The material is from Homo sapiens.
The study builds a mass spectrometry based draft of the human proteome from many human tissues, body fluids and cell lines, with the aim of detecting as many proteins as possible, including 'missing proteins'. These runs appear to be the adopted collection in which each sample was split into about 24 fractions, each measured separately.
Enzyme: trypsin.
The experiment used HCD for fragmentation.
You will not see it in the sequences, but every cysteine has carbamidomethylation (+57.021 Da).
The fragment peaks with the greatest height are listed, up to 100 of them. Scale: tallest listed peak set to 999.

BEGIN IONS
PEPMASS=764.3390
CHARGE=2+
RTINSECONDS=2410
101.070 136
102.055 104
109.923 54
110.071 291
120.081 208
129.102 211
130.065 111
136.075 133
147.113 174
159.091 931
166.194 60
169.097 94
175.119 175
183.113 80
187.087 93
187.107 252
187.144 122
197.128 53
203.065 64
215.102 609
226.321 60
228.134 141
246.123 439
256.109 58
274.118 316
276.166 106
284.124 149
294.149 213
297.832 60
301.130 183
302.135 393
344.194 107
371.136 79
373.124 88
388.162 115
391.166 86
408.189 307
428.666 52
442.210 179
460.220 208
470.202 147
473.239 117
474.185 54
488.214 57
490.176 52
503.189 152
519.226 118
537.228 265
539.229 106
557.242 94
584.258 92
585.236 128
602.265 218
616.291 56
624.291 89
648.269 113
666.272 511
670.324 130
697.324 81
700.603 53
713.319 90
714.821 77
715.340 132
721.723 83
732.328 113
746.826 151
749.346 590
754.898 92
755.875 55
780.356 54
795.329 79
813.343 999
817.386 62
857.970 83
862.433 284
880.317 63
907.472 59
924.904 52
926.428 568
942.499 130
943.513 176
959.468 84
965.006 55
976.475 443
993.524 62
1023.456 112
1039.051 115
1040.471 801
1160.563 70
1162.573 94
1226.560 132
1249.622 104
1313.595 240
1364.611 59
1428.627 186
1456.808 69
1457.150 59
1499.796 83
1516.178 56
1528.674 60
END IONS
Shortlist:
1. VDSWNLFEENM[Oxidation]K (prob. 99%)
Mods: oxidation on M11
Molecular formula: C67H98N16O23S
Theoretical neutral mass: 1526.6711 Da
Intensity explained: 70%
Bonds covered: 11 of 11
Taxon: Homo sapiens
Neutral mass: 1526.663 Da
Residues the ladder does not order: none
Explained peaks:
mz,ion
813.343,y6
159.091,Imm-W
1040.471,y8
215.102,b2
749.346,y6-CH4SO
926.428,y7
666.272,y5
976.475,y8-CH4SO
246.123,int SW-CO
302.135,b3
274.118,int SW
408.189,y3
862.433,y7-CH4SO
537.228,y4
187.107,a2
1313.595,y10
602.265,b5
294.149,y2
129.102,y1-H2O
120.081,Imm-F
460.220,a4
1428.627,y11
301.130,int WN
147.113,y1
503.189,int DSWN
284.124,b3-H2O
470.202,b4-H2O
228.134,int NL
1226.560,y9
715.340,b6
585.236,b5-NH3
519.226,y4-H2O
473.239,y4-CH4SO
388.162,int SWN
648.269,y5-H2O
1023.456,y8-NH3
344.194,y3-CH4SO
102.055,Imm-E
391.166,y3-NH3
697.324,b6-H2O
795.329,y6-H2O
203.065,int DS
1364.611,y11-CH4SO
256.109,int SW-H2O
488.214,b4